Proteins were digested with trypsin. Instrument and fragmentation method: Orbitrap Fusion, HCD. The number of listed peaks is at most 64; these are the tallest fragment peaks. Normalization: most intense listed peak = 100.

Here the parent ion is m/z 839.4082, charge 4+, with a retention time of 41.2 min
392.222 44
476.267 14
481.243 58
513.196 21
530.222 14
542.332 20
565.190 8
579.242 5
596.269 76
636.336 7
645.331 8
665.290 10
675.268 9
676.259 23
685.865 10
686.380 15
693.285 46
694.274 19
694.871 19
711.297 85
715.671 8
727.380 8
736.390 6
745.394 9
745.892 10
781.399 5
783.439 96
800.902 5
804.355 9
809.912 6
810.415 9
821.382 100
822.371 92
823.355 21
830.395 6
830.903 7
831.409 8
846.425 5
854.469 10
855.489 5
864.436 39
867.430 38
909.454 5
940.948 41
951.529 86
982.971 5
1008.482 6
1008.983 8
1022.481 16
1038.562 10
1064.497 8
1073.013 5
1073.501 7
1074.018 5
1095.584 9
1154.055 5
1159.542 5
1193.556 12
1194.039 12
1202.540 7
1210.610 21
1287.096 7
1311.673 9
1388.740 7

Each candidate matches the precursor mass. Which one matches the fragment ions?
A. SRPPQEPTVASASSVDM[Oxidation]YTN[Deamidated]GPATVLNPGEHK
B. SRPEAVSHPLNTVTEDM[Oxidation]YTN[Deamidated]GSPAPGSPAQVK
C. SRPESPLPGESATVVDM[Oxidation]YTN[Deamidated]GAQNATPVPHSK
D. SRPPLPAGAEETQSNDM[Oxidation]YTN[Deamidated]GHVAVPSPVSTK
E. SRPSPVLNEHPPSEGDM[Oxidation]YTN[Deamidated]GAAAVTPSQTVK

SRPEAVSHPLNTVTEDM[Oxidation]YTN[Deamidated]GSPAPGSPAQVK (B). Matching the b and y ions to the spectrum gives 1 for A, 25 for B, 1 for C, 0 for D and 2 for E.

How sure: near certain, 98%
Peak assignments:
  542.332 y(5)
  686.380 y(7) +GS
  783.439 y(8) +P
  392.222 y(8)^2
  854.469 y(9) +A
  951.529 y(10) +P
  476.267 y(10)^2
  1038.562 y(11) +S
  1095.584 y(12) +G
  1210.610 y(13) +N[Deamidated]
  1311.673 y(14) +T
  727.380 b(7)
  864.436 b(8) +H
  481.243 b(9)^2 +P
  645.331 b(12)^2 +LNT
  1388.740 b(13) +V
  694.871 b(13)^2
  745.394 b(14)^2 +T
  809.912 b(15)^2 +E
  867.430 b(16)^2 +D
  940.948 b(17)^2 +M[Oxidation]
  1022.481 b(18)^2 +Y
  1073.013 b(19)^2 +T
  715.671 b(19)^3
  1202.540 b(22)^2 +N[Deamidated]GS
  846.425 b(8)-18
  636.336 b(12)-18^2
  685.865 b(13)-18^2
  736.390 b(14)-18^2
  800.902 b(15)-18^2
  1064.497 b(19)-17^2
  1194.039 b(22)-17^2
  745.892 b(14)^2 isotope
  810.415 b(15)^2 isotope